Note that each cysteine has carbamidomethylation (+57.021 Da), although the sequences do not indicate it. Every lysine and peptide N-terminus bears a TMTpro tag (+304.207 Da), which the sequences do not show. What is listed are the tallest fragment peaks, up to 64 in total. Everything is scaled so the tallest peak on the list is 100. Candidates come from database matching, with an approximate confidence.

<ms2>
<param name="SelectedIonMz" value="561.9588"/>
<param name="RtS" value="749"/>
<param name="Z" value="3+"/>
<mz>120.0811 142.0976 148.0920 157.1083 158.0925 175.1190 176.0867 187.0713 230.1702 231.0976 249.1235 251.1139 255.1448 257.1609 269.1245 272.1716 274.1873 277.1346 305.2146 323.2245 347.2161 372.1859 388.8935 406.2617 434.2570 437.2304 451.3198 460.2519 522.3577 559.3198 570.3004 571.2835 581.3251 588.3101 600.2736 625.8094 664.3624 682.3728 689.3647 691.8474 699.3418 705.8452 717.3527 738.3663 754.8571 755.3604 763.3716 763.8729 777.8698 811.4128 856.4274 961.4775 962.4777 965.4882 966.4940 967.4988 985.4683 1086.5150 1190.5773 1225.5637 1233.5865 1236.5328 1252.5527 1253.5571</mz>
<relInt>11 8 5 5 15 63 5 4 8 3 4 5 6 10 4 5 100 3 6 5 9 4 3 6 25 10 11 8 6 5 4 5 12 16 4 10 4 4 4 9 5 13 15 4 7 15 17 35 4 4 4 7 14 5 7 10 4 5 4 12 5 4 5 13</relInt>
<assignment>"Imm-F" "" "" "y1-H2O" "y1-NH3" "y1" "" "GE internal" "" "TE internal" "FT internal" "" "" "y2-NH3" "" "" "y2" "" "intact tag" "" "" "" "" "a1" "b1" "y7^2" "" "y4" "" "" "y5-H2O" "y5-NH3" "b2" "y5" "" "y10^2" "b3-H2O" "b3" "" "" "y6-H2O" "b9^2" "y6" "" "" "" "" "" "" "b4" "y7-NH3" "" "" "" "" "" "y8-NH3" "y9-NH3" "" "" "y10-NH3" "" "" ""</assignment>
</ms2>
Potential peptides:
- EFTEREQGEVR - almost certain, 99%
Modified residues: only the fixed ones
Theoretical neutral mass: 1682.8549 Da
Precursor error: -0.2 ppm
Matched intensity: 58%
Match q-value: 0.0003
Source protein: Ubiquitin carboxyl-terminal hydrolase isozyme L1 (Uchl1, Q00981)
Organism: Rattus norvegicus

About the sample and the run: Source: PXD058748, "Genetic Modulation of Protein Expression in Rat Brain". Sample organism: Rattus norvegicus. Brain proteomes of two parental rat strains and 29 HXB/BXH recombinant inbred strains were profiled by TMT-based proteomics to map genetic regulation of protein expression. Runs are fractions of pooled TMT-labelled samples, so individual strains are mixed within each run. Sample details: material: whole brain. Proteolytic enzyme: trypsin. The peptide ions were fragmented by HCD; the mass spectrometer was Orbitrap Fusion.